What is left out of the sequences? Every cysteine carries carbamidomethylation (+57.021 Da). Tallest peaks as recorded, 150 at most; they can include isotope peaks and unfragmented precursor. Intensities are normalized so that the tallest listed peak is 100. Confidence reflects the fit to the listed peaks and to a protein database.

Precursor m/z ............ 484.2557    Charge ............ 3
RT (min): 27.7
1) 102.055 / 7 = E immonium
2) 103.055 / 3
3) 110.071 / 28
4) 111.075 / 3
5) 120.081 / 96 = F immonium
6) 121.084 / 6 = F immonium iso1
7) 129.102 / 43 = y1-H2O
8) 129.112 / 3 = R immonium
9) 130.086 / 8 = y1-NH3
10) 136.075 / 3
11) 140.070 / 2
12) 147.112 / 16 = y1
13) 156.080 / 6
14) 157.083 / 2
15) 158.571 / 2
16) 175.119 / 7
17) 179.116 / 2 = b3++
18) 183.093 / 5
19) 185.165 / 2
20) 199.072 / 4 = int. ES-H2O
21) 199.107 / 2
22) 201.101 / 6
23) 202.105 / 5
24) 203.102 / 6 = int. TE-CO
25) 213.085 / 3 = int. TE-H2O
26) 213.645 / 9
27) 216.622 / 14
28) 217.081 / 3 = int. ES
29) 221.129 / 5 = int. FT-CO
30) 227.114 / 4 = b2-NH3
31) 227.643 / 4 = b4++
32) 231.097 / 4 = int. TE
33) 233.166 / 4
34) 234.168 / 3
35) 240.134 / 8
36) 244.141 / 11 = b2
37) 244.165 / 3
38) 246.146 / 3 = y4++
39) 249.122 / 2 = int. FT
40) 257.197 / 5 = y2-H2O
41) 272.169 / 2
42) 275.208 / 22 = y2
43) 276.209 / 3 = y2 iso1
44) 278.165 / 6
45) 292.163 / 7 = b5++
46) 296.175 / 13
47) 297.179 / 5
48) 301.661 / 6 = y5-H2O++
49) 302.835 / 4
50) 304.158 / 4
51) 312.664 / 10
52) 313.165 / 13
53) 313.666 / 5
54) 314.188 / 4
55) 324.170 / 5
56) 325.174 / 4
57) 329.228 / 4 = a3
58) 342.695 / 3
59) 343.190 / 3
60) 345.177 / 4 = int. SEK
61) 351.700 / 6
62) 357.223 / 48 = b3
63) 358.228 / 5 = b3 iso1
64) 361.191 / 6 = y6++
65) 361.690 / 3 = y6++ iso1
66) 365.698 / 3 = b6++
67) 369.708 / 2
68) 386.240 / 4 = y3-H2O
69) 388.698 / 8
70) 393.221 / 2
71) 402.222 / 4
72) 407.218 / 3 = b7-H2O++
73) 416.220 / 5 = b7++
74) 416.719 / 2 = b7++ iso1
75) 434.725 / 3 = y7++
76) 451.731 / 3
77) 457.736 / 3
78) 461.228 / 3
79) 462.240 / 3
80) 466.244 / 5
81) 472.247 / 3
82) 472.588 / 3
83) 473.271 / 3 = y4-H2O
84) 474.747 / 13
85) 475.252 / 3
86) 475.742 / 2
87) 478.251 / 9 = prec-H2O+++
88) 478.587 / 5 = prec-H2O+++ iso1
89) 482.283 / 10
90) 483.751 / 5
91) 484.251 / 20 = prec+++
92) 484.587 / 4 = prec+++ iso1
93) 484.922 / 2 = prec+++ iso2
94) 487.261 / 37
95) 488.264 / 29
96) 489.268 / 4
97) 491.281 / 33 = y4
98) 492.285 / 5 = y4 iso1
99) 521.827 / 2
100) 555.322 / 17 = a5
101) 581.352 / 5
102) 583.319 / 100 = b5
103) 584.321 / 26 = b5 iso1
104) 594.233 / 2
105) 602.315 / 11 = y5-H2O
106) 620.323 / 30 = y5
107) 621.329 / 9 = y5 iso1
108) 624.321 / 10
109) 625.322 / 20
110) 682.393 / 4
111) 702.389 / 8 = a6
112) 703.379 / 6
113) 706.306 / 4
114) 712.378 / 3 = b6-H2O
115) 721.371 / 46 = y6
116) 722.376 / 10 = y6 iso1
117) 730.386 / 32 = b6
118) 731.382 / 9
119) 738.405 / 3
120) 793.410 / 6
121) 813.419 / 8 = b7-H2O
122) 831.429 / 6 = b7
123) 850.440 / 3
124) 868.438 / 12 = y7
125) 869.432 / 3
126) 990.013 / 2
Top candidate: SRLPEFTESEKK 99%
Modifications: none | Molecular formula: C63H103N17O22 | Calculated mass: 1449.7464 Da | Precursor error: -0.7 ppm | Share of listed intensity explained: 64% | From protein: Lactase/phlorizin hydrolase (Lct, F8VPT3) | Residues: 1662-1673 | Protein's organism: Mus musculus

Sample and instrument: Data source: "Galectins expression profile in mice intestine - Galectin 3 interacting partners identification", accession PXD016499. Species of origin: Mus musculus. Digestion protease: trypsin. Fragmentation by HCD.